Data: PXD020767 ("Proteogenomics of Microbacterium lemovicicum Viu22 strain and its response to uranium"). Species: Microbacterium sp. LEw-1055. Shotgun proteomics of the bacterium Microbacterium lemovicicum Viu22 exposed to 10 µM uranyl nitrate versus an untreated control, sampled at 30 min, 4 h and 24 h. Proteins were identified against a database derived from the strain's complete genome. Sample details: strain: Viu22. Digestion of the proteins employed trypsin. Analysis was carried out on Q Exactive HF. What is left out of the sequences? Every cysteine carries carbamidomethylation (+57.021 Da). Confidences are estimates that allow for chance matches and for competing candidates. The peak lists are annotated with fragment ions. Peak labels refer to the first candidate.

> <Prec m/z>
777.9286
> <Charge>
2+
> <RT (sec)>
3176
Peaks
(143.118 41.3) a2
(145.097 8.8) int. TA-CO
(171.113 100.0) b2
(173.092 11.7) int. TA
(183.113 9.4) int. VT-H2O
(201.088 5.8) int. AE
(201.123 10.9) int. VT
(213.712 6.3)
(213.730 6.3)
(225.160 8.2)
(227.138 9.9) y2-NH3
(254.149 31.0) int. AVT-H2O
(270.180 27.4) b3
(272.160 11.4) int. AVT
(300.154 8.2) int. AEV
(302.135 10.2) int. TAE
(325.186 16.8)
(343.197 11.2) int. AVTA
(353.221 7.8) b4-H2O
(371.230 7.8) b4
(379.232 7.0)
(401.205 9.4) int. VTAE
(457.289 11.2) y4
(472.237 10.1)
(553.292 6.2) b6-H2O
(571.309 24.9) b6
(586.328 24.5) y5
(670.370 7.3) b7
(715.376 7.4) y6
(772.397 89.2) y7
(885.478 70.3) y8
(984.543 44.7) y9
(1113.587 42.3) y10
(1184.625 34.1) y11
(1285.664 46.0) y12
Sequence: VAVTAEVLGEERGPK (confidence 99%)
PTMs: none; Monoisotopic mass: 1553.8413 Da; Matched intensity: 93%; Bond coverage: 10 of 14; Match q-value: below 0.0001; Measured neutral mass: 1553.843 Da